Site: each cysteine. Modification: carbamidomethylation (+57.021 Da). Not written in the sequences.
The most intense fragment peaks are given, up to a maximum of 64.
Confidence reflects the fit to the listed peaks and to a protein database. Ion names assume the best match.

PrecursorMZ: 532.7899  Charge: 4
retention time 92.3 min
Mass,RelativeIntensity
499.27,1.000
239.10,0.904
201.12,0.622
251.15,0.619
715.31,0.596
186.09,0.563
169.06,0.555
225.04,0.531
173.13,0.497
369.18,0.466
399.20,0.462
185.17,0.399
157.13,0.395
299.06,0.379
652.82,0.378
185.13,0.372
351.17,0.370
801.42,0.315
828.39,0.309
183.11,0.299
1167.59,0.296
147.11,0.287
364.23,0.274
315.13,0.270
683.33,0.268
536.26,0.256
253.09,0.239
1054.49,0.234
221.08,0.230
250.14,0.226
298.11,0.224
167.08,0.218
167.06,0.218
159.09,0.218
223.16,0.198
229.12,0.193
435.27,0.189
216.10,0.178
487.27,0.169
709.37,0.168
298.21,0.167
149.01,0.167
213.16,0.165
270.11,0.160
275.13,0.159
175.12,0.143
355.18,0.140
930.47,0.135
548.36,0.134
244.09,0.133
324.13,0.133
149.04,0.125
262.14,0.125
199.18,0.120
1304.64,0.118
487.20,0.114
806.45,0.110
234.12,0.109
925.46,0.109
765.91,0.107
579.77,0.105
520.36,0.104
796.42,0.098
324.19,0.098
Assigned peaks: 147.11 -> y1 | 169.06 -> b2-NH3 | 186.09 -> b2 | 262.14 -> y2 | 298.11 -> b3-NH3 | 298.21 -> internal IAI | 315.13 -> b3 | 364.23 -> internal ILH | 399.20 -> y3 | 435.27 -> internal AILH | 536.26 -> y4 | 652.82 -> y10++ | 683.33 -> y5 | 709.37 -> y11++ | 765.91 -> y12++ | 796.42 -> y6 | 801.42 -> y13++ | 925.46 -> y7 | 1054.49 -> y8 | 1167.59 -> y9 | 1304.64 -> y10
Ranking:
  ANEVIAILHLEEIFHHDK (firm, 99%)
Formula: C97H150N26O28
Calculated mass: 2127.1113 Da
Share of listed intensity explained: 31%
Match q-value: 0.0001
Residues the ladder does not order: A1-N2, V4-I5

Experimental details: The study covers Candidatus Kuenenia stuttgartensis and Candidatus Brocadia sapporoensis. Recorded for this sample: material: enrichment culture biomass. The digestion used trypsin. MS2 spectra: HCD, acquired on Q Exactive.